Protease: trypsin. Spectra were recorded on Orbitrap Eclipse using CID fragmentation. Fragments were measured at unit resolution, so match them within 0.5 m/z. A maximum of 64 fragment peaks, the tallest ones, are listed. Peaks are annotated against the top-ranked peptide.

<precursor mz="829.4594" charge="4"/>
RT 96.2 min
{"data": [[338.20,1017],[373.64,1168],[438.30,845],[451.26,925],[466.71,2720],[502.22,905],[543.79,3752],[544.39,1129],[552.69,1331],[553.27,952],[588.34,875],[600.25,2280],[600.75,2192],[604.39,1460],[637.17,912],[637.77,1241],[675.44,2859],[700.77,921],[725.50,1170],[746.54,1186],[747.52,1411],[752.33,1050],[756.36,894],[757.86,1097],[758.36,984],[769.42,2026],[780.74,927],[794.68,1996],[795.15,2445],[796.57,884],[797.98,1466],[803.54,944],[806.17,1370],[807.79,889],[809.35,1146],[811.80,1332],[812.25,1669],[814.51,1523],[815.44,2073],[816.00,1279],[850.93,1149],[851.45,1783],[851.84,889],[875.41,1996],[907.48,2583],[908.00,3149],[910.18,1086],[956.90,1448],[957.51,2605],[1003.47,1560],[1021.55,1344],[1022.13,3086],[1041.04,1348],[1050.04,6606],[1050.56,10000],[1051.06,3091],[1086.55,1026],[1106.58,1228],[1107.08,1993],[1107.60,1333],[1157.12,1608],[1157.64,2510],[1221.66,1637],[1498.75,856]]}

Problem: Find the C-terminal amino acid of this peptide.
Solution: R, that is, arginine.

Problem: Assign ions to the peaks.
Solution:
* 588.34 = y6+
* 604.39 = b3+
* 675.44 = b4+
* 725.50 = y7+
* 746.54 = b5+
* 752.33 = b13++
* 850.93 = y13++
* 875.41 = b6+
* 907.48 = y14++
* 1003.47 = b8+
* 1021.55 = y16++
* 1022.13 = b18++
* 1050.04 = y17++
* 1086.55 = b9-H2O+
* 1106.58 = y18++
* 1157.12 = y19++

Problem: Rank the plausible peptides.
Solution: (+304.21)-AEVAAEGATLGEVIADLEK(+304.21)NHTGIAAR - 0.99